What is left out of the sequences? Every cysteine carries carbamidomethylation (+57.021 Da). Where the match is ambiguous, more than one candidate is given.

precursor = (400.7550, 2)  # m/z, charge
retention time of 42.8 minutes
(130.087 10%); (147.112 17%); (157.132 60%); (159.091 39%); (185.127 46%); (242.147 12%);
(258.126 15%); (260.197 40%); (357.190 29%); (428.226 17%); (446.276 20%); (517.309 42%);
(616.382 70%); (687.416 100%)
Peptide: IAVAWLK
Estimated probability: 99%
Runners-up: -
Formula: C40H65N9O8
Error: -0.2 ppm
Share of listed intensity explained: 97%
Bonds covered: 6 of 6
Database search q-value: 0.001
Source protein: PIN domain-containing protein (smg-6, Q9BL68)
Protein positions: 1134-1140
Order not shown by the fragments: none
Fragment annotation: 687.416 (y6+) | 616.382 (y5+) | 157.132 (a2+) | 185.127 (b2+) | 517.309 (y4+) | 260.197 (y2+) | 159.091 (immonium W) | 357.190 (internal VAW) | 446.276 (y3+) | 428.226 (internal AVAW) | 147.112 (y1+) | 242.147 (internal AVA) | 130.087 (y1-NH3+)

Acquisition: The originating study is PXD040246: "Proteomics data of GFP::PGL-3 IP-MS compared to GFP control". Sample from Caenorhabditis elegans. The sample: material: embryos; treatment: heat stress (26 °C); extract: GFP-Trap immunoprecipitation. The sample was digested using trypsin. Data were collected with HCD fragmentation on Orbitrap Exploris 480.